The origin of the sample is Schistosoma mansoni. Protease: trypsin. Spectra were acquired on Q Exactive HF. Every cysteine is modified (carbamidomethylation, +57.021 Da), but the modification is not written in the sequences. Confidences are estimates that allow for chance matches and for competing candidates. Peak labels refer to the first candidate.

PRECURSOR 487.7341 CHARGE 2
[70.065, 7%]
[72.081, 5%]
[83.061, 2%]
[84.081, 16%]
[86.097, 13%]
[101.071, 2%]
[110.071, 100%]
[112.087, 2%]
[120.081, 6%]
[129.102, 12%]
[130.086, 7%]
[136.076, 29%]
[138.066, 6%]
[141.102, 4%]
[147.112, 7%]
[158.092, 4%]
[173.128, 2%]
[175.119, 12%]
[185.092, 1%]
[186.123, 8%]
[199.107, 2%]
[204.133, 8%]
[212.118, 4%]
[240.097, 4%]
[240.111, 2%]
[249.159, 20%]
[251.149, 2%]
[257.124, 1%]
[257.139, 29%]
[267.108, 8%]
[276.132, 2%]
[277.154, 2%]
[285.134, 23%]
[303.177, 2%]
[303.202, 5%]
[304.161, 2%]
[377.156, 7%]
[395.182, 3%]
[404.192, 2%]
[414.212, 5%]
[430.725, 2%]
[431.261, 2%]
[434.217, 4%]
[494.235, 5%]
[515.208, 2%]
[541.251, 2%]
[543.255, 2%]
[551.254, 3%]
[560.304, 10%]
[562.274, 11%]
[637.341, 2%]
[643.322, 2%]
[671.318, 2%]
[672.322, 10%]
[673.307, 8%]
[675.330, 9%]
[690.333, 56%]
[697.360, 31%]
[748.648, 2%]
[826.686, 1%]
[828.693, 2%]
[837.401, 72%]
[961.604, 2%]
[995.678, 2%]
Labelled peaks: [(110.071, "imm(H)"), (837.401, "y7"), (690.333, "y6"), (257.139, "a2"), (285.134, "b2"), (175.119, "y1"), (562.274, "y5"), (673.307, "y6-NH3"), (120.081, "imm(F)"), (434.217, "y4"), (158.092, "y1-NH3"), (395.182, "b3-H2O"), (404.192, "FQQ internal"), (112.087, "imm(R-NH3)"), (303.177, "y3"), (541.251, "b4"), (101.071, "imm(Q)"), (276.132, "FQ internal"), (257.124, "QQ internal")]
Putative IDs:
* HFQQMGAR (99%)
Modifications: none
Chemical formula: C41H63N15O11S
Monoisotopic mass: 973.4552 Da
Precursor error: -1.6 ppm
Bonds covered: 6 of 7
Precursor neutral mass: 973.454 Da
Order not fixed by the main ion series: G6-A7
Likely interfering peptide: YLHEQVGK, charge 2, m/z 487.26; its peaks: y1 147.112, y2 204.133, b2 277.154, y3 303.202, b3 414.212, y4 431.261, b4 543.255, y5 560.304, y6 697.360